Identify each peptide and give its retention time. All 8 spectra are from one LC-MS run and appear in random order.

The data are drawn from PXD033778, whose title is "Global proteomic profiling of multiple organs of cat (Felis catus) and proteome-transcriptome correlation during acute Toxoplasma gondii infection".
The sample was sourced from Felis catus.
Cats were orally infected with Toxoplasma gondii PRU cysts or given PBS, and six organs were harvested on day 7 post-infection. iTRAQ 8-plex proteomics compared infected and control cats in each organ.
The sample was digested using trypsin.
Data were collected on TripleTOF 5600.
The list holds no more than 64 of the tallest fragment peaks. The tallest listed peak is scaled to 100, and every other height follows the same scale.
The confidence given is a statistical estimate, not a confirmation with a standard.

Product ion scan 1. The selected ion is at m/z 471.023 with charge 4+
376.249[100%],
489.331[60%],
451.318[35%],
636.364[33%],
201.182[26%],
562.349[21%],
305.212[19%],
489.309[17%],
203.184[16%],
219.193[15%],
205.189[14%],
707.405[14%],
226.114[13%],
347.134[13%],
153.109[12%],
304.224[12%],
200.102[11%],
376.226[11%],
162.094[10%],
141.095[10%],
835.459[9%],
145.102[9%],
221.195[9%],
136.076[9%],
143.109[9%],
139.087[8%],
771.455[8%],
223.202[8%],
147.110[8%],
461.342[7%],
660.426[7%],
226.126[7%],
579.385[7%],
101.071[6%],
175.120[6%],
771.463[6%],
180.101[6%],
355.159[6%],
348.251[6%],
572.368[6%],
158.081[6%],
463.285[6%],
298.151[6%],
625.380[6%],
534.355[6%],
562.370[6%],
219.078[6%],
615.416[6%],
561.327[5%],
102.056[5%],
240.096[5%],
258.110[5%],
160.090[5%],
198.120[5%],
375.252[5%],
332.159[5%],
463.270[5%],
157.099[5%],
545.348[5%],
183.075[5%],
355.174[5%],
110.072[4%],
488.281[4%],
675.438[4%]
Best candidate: [+304.2054]-AIM[+15.9949]AQLPQEQK[+304.2054] (0.99)
Fragment annotation:
376.249[100%] = b1+,
489.331[60%] = b2+,
451.318[35%] = y1+,
636.364[33%] = b3+,
201.182[26%] = ?,
562.349[21%] = y2-NH3+,
305.212[19%] = tag ion,
489.309[17%] = ?,
203.184[16%] = ?,
219.193[15%] = ?,
205.189[14%] = ?,
707.405[14%] = b4+,
226.114[13%] = ?,
347.134[13%] = ?,
153.109[12%] = ?,
304.224[12%] = ?,
200.102[11%] = ?,
376.226[11%] = ?,
162.094[10%] = ?,
141.095[10%] = ?,
835.459[9%] = b5+,
145.102[9%] = ?,
221.195[9%] = ?,
136.076[9%] = ?,
143.109[9%] = ?,
139.087[8%] = ?,
771.455[8%] = ?,
223.202[8%] = ?,
147.110[8%] = ?,
461.342[7%] = a2+,
660.426[7%] = ?,
226.126[7%] = ?,
579.385[7%] = y2+,
101.071[6%] = immonium Q,
175.120[6%] = ?,
771.463[6%] = b5-CH4SO+,
180.101[6%] = ?,
355.159[6%] = PQE internal,
348.251[6%] = a1+,
572.368[6%] = b3-CH4SO+,
158.081[6%] = ?,
463.285[6%] = ?,
298.151[6%] = ?,
625.380[6%] = ?,
534.355[6%] = ?,
562.370[6%] = ?,
219.078[6%] = ?,
615.416[6%] = ?,
561.327[5%] = ?,
102.056[5%] = immonium E,
240.096[5%] = ?,
258.110[5%] = ?,
160.090[5%] = ?,
198.120[5%] = ?,
375.252[5%] = ?,
332.159[5%] = ?,
463.270[5%] = ?,
157.099[5%] = ?,
545.348[5%] = ?,
183.075[5%] = ?,
355.174[5%] = ?,
110.072[4%] = ?,
488.281[4%] = ?,
675.438[4%] = ?
Retention time: 25.7 min

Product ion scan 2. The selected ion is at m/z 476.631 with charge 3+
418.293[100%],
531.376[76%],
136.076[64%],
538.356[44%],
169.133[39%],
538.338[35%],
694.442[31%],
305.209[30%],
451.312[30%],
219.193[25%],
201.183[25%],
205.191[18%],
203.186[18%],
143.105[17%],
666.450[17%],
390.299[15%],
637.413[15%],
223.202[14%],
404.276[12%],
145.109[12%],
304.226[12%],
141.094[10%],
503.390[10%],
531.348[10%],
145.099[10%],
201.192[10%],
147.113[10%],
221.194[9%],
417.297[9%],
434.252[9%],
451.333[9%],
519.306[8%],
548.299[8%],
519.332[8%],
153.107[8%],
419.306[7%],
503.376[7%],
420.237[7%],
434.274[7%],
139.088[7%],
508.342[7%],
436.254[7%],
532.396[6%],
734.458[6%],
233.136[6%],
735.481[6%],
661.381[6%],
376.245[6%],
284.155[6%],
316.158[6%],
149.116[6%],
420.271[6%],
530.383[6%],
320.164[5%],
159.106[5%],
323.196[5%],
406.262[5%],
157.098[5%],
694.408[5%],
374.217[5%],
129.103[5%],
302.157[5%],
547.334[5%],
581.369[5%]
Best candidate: [+304.2054]-LLYPVSK[+304.2054] (0.90)
Fragment annotation:
418.293[100%] = b1+,
531.376[76%] = b2+,
136.076[64%] = immonium Y,
538.356[44%] = y2+,
169.133[39%] = ?,
538.338[35%] = ?,
694.442[31%] = b3+,
305.209[30%] = tag ion,
451.312[30%] = y1+,
219.193[25%] = ?,
201.183[25%] = ?,
205.191[18%] = ?,
203.186[18%] = ?,
143.105[17%] = ?,
666.450[17%] = a3+,
390.299[15%] = a1+,
637.413[15%] = y3+,
223.202[14%] = ?,
404.276[12%] = ?,
145.109[12%] = ?,
304.226[12%] = ?,
141.094[10%] = ?,
503.390[10%] = a2+,
531.348[10%] = ?,
145.099[10%] = ?,
201.192[10%] = ?,
147.113[10%] = ?,
221.194[9%] = ?,
417.297[9%] = ?,
434.252[9%] = ?,
451.333[9%] = ?,
519.306[8%] = ?,
548.299[8%] = ?,
519.332[8%] = ?,
153.107[8%] = ?,
419.306[7%] = ?,
503.376[7%] = ?,
420.237[7%] = ?,
434.274[7%] = ?,
139.088[7%] = ?,
508.342[7%] = ?,
436.254[7%] = ?,
532.396[6%] = ?,
734.458[6%] = y4+,
233.136[6%] = ?,
735.481[6%] = ?,
661.381[6%] = ?,
376.245[6%] = ?,
284.155[6%] = ?,
316.158[6%] = ?,
149.116[6%] = ?,
420.271[6%] = ?,
530.383[6%] = ?,
320.164[5%] = ?,
159.106[5%] = ?,
323.196[5%] = ?,
406.262[5%] = ?,
157.098[5%] = ?,
694.408[5%] = ?,
374.217[5%] = ?,
129.103[5%] = ?,
302.157[5%] = ?,
547.334[5%] = ?,
581.369[5%] = ?
Retention time: 32.4 min

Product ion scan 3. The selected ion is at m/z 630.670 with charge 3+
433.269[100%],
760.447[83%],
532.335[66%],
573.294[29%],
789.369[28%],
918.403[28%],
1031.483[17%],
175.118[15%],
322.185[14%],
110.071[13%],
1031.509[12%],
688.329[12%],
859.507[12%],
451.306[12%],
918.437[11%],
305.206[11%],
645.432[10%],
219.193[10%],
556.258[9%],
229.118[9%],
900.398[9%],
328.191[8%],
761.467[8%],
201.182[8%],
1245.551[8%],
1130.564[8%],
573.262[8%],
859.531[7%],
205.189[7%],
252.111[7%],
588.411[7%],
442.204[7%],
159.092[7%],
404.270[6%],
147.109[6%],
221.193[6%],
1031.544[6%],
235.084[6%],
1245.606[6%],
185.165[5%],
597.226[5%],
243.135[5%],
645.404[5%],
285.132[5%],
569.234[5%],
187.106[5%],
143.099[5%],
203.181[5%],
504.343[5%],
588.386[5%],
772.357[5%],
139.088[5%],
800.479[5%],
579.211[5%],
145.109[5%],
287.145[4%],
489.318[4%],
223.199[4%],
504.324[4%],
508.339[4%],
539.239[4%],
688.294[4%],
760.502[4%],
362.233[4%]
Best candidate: [+304.2054]-QVIDVLETDNHFR (0.99)
Fragment annotation:
433.269[100%] = b1+,
760.447[83%] = b4+,
532.335[66%] = b2+,
573.294[29%] = y4+,
789.369[28%] = y6+,
918.403[28%] = y7+,
1031.483[17%] = y8+,
175.118[15%] = y1+,
322.185[14%] = y2+,
110.071[13%] = immonium H,
1031.509[12%] = ?,
688.329[12%] = y5+,
859.507[12%] = ?,
451.306[12%] = ?,
918.437[11%] = ?,
305.206[11%] = ?,
645.432[10%] = b3+,
219.193[10%] = ?,
556.258[9%] = y4-NH3+,
229.118[9%] = ID internal,
900.398[9%] = y7-H2O+,
328.191[8%] = ?,
761.467[8%] = ?,
201.182[8%] = ?,
1245.551[8%] = ?,
1130.564[8%] = y9+,
573.262[8%] = ?,
859.531[7%] = b5+,
205.189[7%] = ?,
252.111[7%] = ?,
588.411[7%] = ?,
442.204[7%] = ?,
159.092[7%] = ?,
404.270[6%] = ?,
147.109[6%] = ?,
221.193[6%] = ?,
1031.544[6%] = ?,
235.084[6%] = ?,
1245.606[6%] = y10+,
185.165[5%] = ?,
597.226[5%] = ?,
243.135[5%] = LE internal,
645.404[5%] = ?,
285.132[5%] = HF internal,
569.234[5%] = ?,
187.106[5%] = ?,
143.099[5%] = ?,
203.181[5%] = ?,
504.343[5%] = a2+,
588.386[5%] = ?,
772.357[5%] = ?,
139.088[5%] = ?,
800.479[5%] = ?,
579.211[5%] = ?,
145.109[5%] = ?,
287.145[4%] = y4++,
489.318[4%] = ?,
223.199[4%] = ?,
504.324[4%] = ?,
508.339[4%] = ?,
539.239[4%] = ?,
688.294[4%] = ?,
760.502[4%] = ?,
362.233[4%] = ?
Retention time: 38.3 min

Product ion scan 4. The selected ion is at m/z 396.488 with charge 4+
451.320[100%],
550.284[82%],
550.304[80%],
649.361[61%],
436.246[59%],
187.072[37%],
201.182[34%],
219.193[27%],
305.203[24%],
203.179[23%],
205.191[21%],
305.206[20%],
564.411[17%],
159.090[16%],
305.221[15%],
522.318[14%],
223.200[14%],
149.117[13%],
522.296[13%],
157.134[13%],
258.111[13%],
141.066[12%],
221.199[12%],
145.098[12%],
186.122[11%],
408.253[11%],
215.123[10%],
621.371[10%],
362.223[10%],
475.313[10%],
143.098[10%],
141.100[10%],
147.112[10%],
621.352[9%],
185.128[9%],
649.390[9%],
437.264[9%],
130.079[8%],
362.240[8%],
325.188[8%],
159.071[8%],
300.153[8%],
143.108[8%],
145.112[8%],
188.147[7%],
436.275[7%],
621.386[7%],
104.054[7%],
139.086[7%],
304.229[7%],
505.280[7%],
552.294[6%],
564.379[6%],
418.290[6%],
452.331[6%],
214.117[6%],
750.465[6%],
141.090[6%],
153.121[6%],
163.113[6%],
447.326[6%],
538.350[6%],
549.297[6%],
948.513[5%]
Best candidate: [+304.2054]-MNVLADALK[+304.2054] (0.99)
Fragment annotation:
451.320[100%] = y1+,
550.284[82%] = ?,
550.304[80%] = b2+,
649.361[61%] = b3+,
436.246[59%] = b1+,
187.072[37%] = ?,
201.182[34%] = ?,
219.193[27%] = ?,
305.203[24%] = ?,
203.179[23%] = ?,
205.191[21%] = ?,
305.206[20%] = ?,
564.411[17%] = y2+,
159.090[16%] = ?,
305.221[15%] = ?,
522.318[14%] = ?,
223.200[14%] = ?,
149.117[13%] = ?,
522.296[13%] = a2+,
157.134[13%] = ?,
258.111[13%] = ?,
141.066[12%] = ?,
221.199[12%] = ?,
145.098[12%] = ?,
186.122[11%] = ?,
408.253[11%] = a1+,
215.123[10%] = ?,
621.371[10%] = a3+,
362.223[10%] = ?,
475.313[10%] = ?,
143.098[10%] = ?,
141.100[10%] = ?,
147.112[10%] = ?,
621.352[9%] = ?,
185.128[9%] = ?,
649.390[9%] = ?,
437.264[9%] = ?,
130.079[8%] = ?,
362.240[8%] = ?,
325.188[8%] = ?,
159.071[8%] = ?,
300.153[8%] = LAD internal,
143.108[8%] = ?,
145.112[8%] = ?,
188.147[7%] = ?,
436.275[7%] = ?,
621.386[7%] = ?,
104.054[7%] = immonium M,
139.086[7%] = ?,
304.229[7%] = ?,
505.280[7%] = ?,
552.294[6%] = ?,
564.379[6%] = ?,
418.290[6%] = ?,
452.331[6%] = ?,
214.117[6%] = ?,
750.465[6%] = y4+,
141.090[6%] = ?,
153.121[6%] = ?,
163.113[6%] = ?,
447.326[6%] = ?,
538.350[6%] = ?,
549.297[6%] = ?,
948.513[5%] = b6+
Retention time: 42.8 min

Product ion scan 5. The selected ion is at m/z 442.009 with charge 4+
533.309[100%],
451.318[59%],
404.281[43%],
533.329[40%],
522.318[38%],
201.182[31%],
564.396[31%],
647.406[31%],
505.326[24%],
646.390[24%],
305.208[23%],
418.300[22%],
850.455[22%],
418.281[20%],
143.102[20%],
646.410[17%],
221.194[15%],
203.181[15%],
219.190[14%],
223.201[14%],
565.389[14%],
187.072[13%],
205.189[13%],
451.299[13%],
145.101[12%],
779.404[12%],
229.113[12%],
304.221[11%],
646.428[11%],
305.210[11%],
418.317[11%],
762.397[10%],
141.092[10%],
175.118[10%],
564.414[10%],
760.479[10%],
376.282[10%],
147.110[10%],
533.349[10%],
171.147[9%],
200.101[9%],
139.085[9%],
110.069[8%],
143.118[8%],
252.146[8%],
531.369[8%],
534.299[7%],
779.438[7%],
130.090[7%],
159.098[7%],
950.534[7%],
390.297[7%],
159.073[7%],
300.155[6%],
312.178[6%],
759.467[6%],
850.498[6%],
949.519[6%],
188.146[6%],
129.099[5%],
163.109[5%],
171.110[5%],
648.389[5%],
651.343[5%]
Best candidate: [+304.2054]-ILDAVVAQEPLHR (0.98)
Fragment annotation:
533.309[100%] = ?,
451.318[59%] = ?,
404.281[43%] = ?,
533.329[40%] = ?,
522.318[38%] = y4+,
201.182[31%] = ?,
564.396[31%] = ?,
647.406[31%] = ?,
505.326[24%] = ?,
646.390[24%] = ?,
305.208[23%] = ?,
418.300[22%] = b1+,
850.455[22%] = y7+,
418.281[20%] = ?,
143.102[20%] = ?,
646.410[17%] = b3+,
221.194[15%] = ?,
203.181[15%] = ?,
219.190[14%] = ?,
223.201[14%] = ?,
565.389[14%] = ?,
187.072[13%] = ?,
205.189[13%] = ?,
451.299[13%] = ?,
145.101[12%] = ?,
779.404[12%] = y6+,
229.113[12%] = ?,
304.221[11%] = ?,
646.428[11%] = ?,
305.210[11%] = ?,
418.317[11%] = ?,
762.397[10%] = y6-NH3+,
141.092[10%] = ?,
175.118[10%] = y1+,
564.414[10%] = ?,
760.479[10%] = ?,
376.282[10%] = ?,
147.110[10%] = ?,
533.349[10%] = ?,
171.147[9%] = ?,
200.101[9%] = ?,
139.085[9%] = ?,
110.069[8%] = immonium H,
143.118[8%] = ?,
252.146[8%] = ?,
531.369[8%] = ?,
534.299[7%] = ?,
779.438[7%] = ?,
130.090[7%] = ?,
159.098[7%] = ?,
950.534[7%] = ?,
390.297[7%] = a1+,
159.073[7%] = ?,
300.155[6%] = ?,
312.178[6%] = y2+,
759.467[6%] = ?,
850.498[6%] = ?,
949.519[6%] = y8+,
188.146[6%] = ?,
129.099[5%] = ?,
163.109[5%] = ?,
171.110[5%] = ?,
648.389[5%] = ?,
651.343[5%] = ?
Retention time: 42.2 min

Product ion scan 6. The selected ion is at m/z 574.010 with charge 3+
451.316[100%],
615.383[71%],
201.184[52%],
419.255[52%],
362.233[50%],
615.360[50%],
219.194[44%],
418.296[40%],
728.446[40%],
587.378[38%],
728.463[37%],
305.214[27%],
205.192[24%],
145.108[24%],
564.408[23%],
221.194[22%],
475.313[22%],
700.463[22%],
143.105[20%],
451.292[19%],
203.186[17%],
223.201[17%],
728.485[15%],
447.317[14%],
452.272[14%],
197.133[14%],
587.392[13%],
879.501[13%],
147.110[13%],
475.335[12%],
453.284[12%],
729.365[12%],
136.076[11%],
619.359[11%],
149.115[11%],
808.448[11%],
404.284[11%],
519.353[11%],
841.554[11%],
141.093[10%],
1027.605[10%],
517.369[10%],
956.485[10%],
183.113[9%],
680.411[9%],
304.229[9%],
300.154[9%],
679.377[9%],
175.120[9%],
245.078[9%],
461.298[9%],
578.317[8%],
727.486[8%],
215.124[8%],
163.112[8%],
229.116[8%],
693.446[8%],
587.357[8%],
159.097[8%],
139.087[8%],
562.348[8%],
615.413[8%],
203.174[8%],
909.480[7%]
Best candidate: [+304.2054]-GGPVILADEIK[+304.2054] (0.90)
Fragment annotation:
451.316[100%] = y1+,
615.383[71%] = b4+,
201.184[52%] = ?,
419.255[52%] = b2+,
362.233[50%] = b1+,
615.360[50%] = ?,
219.194[44%] = ?,
418.296[40%] = ?,
728.446[40%] = ?,
587.378[38%] = a4+,
728.463[37%] = b5+,
305.214[27%] = tag ion,
205.192[24%] = ?,
145.108[24%] = ?,
564.408[23%] = y2+,
221.194[22%] = ?,
475.313[22%] = ?,
700.463[22%] = a5+,
143.105[20%] = ?,
451.292[19%] = ?,
203.186[17%] = ?,
223.201[17%] = ?,
728.485[15%] = ?,
447.317[14%] = ?,
452.272[14%] = ?,
197.133[14%] = ?,
587.392[13%] = ?,
879.501[13%] = y5+,
147.110[13%] = ?,
475.335[12%] = ?,
453.284[12%] = ?,
729.365[12%] = ?,
136.076[11%] = ?,
619.359[11%] = ?,
149.115[11%] = ?,
808.448[11%] = ?,
404.284[11%] = ?,
519.353[11%] = ?,
841.554[11%] = b6+,
141.093[10%] = ?,
1027.605[10%] = b8+,
517.369[10%] = ?,
956.485[10%] = ?,
183.113[9%] = ?,
680.411[9%] = ?,
304.229[9%] = ?,
300.154[9%] = LAD internal,
679.377[9%] = ?,
175.120[9%] = ?,
245.078[9%] = ?,
461.298[9%] = ?,
578.317[8%] = ?,
727.486[8%] = ?,
215.124[8%] = ?,
163.112[8%] = ?,
229.116[8%] = ?,
693.446[8%] = y3+,
587.357[8%] = ?,
159.097[8%] = ?,
139.087[8%] = ?,
562.348[8%] = ?,
615.413[8%] = ?,
203.174[8%] = ?,
909.480[7%] = ?
Retention time: 34.2 min

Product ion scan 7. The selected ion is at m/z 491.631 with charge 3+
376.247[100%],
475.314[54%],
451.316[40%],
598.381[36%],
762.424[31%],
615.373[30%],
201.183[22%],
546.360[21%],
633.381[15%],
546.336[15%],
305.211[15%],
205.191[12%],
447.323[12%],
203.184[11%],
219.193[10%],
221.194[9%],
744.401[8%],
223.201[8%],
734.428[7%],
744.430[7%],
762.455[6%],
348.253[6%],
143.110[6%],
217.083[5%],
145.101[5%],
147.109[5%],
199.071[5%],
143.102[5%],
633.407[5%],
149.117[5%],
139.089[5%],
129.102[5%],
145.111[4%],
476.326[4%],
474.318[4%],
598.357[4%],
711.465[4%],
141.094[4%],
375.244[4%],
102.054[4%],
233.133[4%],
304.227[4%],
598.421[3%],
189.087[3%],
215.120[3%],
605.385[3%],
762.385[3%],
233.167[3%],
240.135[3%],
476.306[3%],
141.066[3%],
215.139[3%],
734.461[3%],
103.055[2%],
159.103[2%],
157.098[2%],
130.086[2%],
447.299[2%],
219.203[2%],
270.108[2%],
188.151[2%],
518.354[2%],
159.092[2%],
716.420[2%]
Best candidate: [+304.2054]-AVASEIFK[+304.2054] (0.99)
Fragment annotation:
376.247[100%] = b1+,
475.314[54%] = b2+,
451.316[40%] = y1+,
598.381[36%] = y2+,
762.424[31%] = b5+,
615.373[30%] = b4-H2O+,
201.183[22%] = ?,
546.360[21%] = ?,
633.381[15%] = b4+,
546.336[15%] = ?,
305.211[15%] = tag ion,
205.191[12%] = ?,
447.323[12%] = a2+,
203.184[11%] = ?,
219.193[10%] = ?,
221.194[9%] = ?,
744.401[8%] = ?,
223.201[8%] = ?,
734.428[7%] = a5+,
744.430[7%] = ?,
762.455[6%] = ?,
348.253[6%] = a1+,
143.110[6%] = ?,
217.083[5%] = ?,
145.101[5%] = ?,
147.109[5%] = ?,
199.071[5%] = ?,
143.102[5%] = ?,
633.407[5%] = ?,
149.117[5%] = ?,
139.089[5%] = ?,
129.102[5%] = ?,
145.111[4%] = ?,
476.326[4%] = ?,
474.318[4%] = ?,
598.357[4%] = ?,
711.465[4%] = y3+,
141.094[4%] = ?,
375.244[4%] = ?,
102.054[4%] = immonium E,
233.133[4%] = ?,
304.227[4%] = ?,
598.421[3%] = ?,
189.087[3%] = ?,
215.120[3%] = ?,
605.385[3%] = a4+,
762.385[3%] = ?,
233.167[3%] = ?,
240.135[3%] = ?,
476.306[3%] = ?,
141.066[3%] = ?,
215.139[3%] = ?,
734.461[3%] = ?,
103.055[2%] = ?,
159.103[2%] = ?,
157.098[2%] = ?,
130.086[2%] = ?,
447.299[2%] = ?,
219.203[2%] = ?,
270.108[2%] = ?,
188.151[2%] = ?,
518.354[2%] = a3+,
159.092[2%] = ?,
716.420[2%] = ?
Retention time: 32.2 min

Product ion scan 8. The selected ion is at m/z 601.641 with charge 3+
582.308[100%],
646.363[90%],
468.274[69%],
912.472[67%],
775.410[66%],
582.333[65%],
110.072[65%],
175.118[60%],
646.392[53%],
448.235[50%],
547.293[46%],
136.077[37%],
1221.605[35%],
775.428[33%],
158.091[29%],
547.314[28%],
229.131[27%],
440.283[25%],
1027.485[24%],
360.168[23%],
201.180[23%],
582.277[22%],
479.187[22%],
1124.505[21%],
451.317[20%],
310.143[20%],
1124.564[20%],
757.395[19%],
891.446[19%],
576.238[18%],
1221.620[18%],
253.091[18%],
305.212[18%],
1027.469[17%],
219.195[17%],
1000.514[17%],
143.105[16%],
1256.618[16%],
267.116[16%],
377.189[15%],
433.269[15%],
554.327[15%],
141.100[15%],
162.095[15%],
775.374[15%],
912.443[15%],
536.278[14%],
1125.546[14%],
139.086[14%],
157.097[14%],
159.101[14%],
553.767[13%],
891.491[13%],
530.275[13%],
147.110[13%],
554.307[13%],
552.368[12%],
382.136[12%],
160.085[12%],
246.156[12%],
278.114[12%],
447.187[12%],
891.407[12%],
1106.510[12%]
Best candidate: [+304.2054]-YNPPDHEVVAMAR (0.99)
Fragment annotation:
582.308[100%] = b2+,
646.363[90%] = y6+,
468.274[69%] = b1+,
912.472[67%] = y8+,
775.410[66%] = y7+,
582.333[65%] = ?,
110.072[65%] = immonium H,
175.118[60%] = y1+,
646.392[53%] = ?,
448.235[50%] = y4+,
547.293[46%] = y5+,
136.077[37%] = immonium Y,
1221.605[35%] = y11+,
775.428[33%] = ?,
158.091[29%] = y1-NH3+,
547.314[28%] = ?,
229.131[27%] = y2-NH3+,
440.283[25%] = a1+,
1027.485[24%] = y9+,
360.168[23%] = y3-NH3+,
201.180[23%] = ?,
582.277[22%] = ?,
479.187[22%] = PDHE internal,
1124.505[21%] = ?,
451.317[20%] = ?,
310.143[20%] = ?,
1124.564[20%] = y10+,
757.395[19%] = y7-H2O+,
891.446[19%] = b5+,
576.238[18%] = PPDHE internal,
1221.620[18%] = ?,
253.091[18%] = DH internal,
305.212[18%] = tag ion,
1027.469[17%] = ?,
219.195[17%] = ?,
1000.514[17%] = ?,
143.105[16%] = ?,
1256.618[16%] = b8+,
267.116[16%] = ?,
377.189[15%] = ?,
433.269[15%] = ?,
554.327[15%] = a2+,
141.100[15%] = ?,
162.095[15%] = ?,
775.374[15%] = ?,
912.443[15%] = ?,
536.278[14%] = ?,
1125.546[14%] = ?,
139.086[14%] = ?,
157.097[14%] = ?,
159.101[14%] = ?,
553.767[13%] = y10-H2O++,
891.491[13%] = ?,
530.275[13%] = y5-NH3+,
147.110[13%] = ?,
554.307[13%] = ?,
552.368[12%] = ?,
382.136[12%] = DHE internal,
160.085[12%] = ?,
246.156[12%] = y2+,
278.114[12%] = ?,
447.187[12%] = ?,
891.407[12%] = ?,
1106.510[12%] = ?
Retention time: 25.5 min